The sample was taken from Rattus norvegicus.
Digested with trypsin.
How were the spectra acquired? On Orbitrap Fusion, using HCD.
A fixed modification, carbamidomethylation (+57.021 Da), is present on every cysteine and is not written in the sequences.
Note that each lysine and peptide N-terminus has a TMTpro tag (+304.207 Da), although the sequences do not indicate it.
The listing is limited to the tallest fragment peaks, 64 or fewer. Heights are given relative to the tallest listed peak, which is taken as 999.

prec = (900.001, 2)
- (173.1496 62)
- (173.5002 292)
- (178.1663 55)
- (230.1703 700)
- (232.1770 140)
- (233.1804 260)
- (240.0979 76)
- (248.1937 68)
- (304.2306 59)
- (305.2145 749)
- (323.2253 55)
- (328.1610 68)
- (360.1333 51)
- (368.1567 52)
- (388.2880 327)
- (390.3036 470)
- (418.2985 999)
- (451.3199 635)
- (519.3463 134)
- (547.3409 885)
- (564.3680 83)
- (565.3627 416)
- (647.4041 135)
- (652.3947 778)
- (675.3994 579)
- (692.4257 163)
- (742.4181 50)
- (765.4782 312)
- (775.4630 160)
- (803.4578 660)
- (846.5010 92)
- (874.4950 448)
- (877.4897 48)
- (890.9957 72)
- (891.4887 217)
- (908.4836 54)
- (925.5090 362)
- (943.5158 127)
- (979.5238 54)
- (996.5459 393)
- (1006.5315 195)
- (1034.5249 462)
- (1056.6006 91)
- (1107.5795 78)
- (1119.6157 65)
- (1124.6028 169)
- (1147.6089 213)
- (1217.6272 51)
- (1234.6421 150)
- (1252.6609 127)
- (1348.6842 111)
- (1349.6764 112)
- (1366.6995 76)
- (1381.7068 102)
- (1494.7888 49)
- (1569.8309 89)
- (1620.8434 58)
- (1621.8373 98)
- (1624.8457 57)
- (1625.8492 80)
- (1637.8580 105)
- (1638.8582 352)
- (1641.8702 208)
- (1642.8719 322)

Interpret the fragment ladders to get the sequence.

Precursor m/z 900.001, charge 2+, neutral mass 1797.987 Da.

The y series goes from the C-terminus, and its starting value is water plus a proton (19.018):
y1 451.3199: +432.3021 = K(+304.21)
y2 565.3627: +114.0428 = N
y3 652.3947: +87.0320 = S
y4 765.4782: +113.0835 = L/I
y5 925.5090: +160.0308 = C(+57.02)
y6 996.5459: +71.0369 = A
y7 1124.6028: +128.0569 = Q
y8 1252.6609: +128.0581 = Q
y9 1381.7068: +129.0459 = E
From the final y ion to the whole peptide (MH+): 417.29 = L/I with the terminal +304.21

b fragments, read from the N-terminus, starting with one proton (1.007):
b1 418.2985: +417.2912 = L/I with the terminal +304.21
b2 547.3409: +129.0424 = E
b3 675.3994: +128.0585 = Q
b4 803.4578: +128.0584 = Q
b5 874.4950: +71.0372 = A
b6 1034.5249: +160.0299 = C(+57.02)
b7 1147.6089: +113.0840 = L/I
b8 1234.6421: +87.0332 = S
b9 1348.6842: +114.0421 = N
From the final b ion to the whole peptide (MH+ minus water): 432.30 = K(+304.21)

matched_peptide = LEQQACLSNK; calculated_mass = 1797.990 Da. The mass differences alone cannot distinguish L from I.

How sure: 99%
Fragment annotation: 305.21 -> intact tag; 328.16 -> internal QQA; 360.13 -> internal QAC; 390.30 -> a1; 418.30 -> b1; 451.32 -> y1; 519.35 -> a2; 547.34 -> b2; 565.36 -> y2; 647.40 -> a3; 652.39 -> y3; 675.40 -> b3; 765.48 -> y4; 775.46 -> a4; 803.46 -> b4; 846.50 -> a5; 874.50 -> b5; 891.00 -> precursor-H2O++; 891.49 -> precursor-NH3++; 908.48 -> y5-NH3; 925.51 -> y5; 979.52 -> y6-NH3; 996.55 -> y6; 1006.53 -> a6; 1034.52 -> b6; 1107.58 -> y7-NH3; 1119.62 -> a7; 1124.60 -> y7; 1147.61 -> b7; 1234.64 -> b8; 1252.66 -> y8; 1348.68 -> b9; 1349.68 -> b9 isotope; 1381.71 -> y9